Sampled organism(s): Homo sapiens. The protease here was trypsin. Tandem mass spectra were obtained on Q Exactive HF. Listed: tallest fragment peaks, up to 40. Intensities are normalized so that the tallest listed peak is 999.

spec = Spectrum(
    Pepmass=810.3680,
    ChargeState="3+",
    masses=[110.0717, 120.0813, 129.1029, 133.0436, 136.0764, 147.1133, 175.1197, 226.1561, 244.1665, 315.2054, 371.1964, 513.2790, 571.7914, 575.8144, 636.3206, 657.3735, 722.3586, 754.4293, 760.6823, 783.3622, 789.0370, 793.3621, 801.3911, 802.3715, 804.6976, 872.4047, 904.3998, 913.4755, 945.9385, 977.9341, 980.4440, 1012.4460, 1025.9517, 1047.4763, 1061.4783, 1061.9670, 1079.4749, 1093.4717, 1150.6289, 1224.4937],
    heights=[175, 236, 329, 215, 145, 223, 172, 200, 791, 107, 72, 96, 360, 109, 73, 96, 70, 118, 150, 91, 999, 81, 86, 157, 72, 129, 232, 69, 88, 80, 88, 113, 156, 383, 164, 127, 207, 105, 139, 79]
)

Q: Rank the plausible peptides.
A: NRIENRFPDEATC[Carbamidomethyl]M[Oxidation]GFC[Carbamidomethyl]APK, 99%

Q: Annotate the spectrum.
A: 120.0813 (immonium F) | 129.1029 (y1-H2O) | 133.0436 (immonium C(cam)) | 147.1133 (y1) | 226.1561 (y2-H2O) | 244.1665 (y2) | 315.2054 (y3) | 513.2790 (b4) | 571.7914 (b9^2+) | 722.3586 (b12^2+) | 789.0370 (precursor-CH4SO^3+) | 793.3621 (b13-H2O^2+) | 802.3715 (b13^2+) | 804.6976 (precursor-NH3^3+) | 904.3998 (b15^2+) | 913.4755 (b7-NH3) | 977.9341 (b16^2+) | 1093.4717 (b18^2+)

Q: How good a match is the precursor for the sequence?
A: Theoretical m/z = 810.3647, thus error = +4.1 ppm.

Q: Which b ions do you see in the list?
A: b4, b9, b12, b13, b15, b16 and b18.

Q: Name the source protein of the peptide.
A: Tissue factor pathway inhibitor 2 (TFPI2, P48307), residues 133 to 152.

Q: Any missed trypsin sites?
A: Yes, 2: after R2 and R6.